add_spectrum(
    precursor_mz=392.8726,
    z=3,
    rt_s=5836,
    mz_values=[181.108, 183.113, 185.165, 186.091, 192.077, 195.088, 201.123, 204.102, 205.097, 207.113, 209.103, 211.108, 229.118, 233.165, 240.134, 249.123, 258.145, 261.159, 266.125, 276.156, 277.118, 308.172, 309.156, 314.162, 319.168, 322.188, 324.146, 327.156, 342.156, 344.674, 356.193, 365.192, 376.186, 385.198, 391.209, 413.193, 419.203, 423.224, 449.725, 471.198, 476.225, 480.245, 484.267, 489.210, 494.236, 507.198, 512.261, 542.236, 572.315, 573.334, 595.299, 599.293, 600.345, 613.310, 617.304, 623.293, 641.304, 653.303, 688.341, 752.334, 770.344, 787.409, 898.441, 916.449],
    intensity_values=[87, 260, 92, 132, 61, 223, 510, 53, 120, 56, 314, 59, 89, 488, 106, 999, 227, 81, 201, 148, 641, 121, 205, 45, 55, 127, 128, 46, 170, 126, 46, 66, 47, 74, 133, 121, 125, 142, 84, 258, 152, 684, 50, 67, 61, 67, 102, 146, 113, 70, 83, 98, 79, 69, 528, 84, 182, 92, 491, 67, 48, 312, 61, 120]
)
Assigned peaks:
233.165,a2
258.145,y2-H2O
261.159,b2
266.125,internal-AHG
276.156,y2
308.172,internal-VAH
309.156,y5(2+)
342.156,internal-HGF
344.674,y6(2+)
365.192,internal-VAHG
376.186,internal-FEV
413.193,internal-AHGF
423.224,y3
449.725,y8-H2O(2+)
471.198,internal-HGFE
480.245,y4
599.293,y5-H2O
617.304,y5
688.341,y6
787.409,y7
898.441,y8-H2O
916.449,y8
What it could be:
- LFEVAHGFEK, very high
Mods: none
Chemical formula: C56H81N13O15
Monoisotopic mass: 1175.5975 Da
Matched intensity: 44%
Bond coverage: 7 of 9
Taxon: Chlorobaculum tepidum
Observed mass: 1175.596 Da
Residues the ladder does not order: L1-F2, E9-K10

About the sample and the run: In terms of species, the sample is from Chlorobaculum tepidum TLS. Conditions of this sample: material: whole cell lysate; time: 40 hours post incubation. Digestion was done with trypsin. Fragmentation method: HCD.